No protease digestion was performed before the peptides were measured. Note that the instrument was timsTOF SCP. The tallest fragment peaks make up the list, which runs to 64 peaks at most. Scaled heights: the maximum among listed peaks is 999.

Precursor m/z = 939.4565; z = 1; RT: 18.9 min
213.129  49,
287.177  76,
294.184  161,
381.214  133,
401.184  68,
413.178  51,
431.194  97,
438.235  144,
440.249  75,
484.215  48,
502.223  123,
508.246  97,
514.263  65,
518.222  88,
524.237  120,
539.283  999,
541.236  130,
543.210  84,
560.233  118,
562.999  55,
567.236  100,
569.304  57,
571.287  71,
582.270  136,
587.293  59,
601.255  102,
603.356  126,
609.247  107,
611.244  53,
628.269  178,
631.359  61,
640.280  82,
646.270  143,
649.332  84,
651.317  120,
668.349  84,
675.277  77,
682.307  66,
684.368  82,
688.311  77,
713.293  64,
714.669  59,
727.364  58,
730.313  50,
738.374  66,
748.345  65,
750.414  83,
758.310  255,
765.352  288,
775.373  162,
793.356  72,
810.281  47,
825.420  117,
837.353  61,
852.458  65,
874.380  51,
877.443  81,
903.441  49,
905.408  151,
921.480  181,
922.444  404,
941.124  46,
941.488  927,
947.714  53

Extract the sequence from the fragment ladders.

The precursor has m/z 939.4565 and charge 1+, which gives a neutral mass of 938.449 Da.

y-ion ladder, read starting at the C-terminus, from H2O plus a proton (19.018):
y2 294.184: +275.166 = a gap that fits F + K (order open)
y3 381.214: +87.030 = S
y4 438.235: +57.021 = G
y5 539.283: +101.048 = T
y7 738.374: +199.091 = a gap that fits A + Q (order open)
y8 825.420: +87.046 = S
MH+ - last y ion: 114.04 = N

In the b series, reading runs from the N-terminus and begins at a proton (1.007):
b 401.184: +400.177 = an unassigned stretch
b 502.223: +101.039 = T
b 646.270: +144.047 = a gap that fits G + S (order open)
b 793.356: +147.086 = F
MH+ minus water minus the last b ion: 128.09 = K

From these steps alone: NS[gap 199.091]TGSFK.

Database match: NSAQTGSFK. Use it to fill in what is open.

199.091 = AQ (calculated 199.096)
Peptide mass: 938.446 Da (calculated).

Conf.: 99%
Assigned peaks: 294.18 y2, 381.21 y3, 438.24 y4, 539.28 y5, 738.37 y7, 825.42 y8, 401.18 b4, 502.22 b5, 646.27 b7, 793.36 b8, 649.33 y6-H2O, 484.22 b5-H2O, 541.24 b6-H2O, 628.27 b7-H2O, 765.35 a8, 922.44 prec-NH3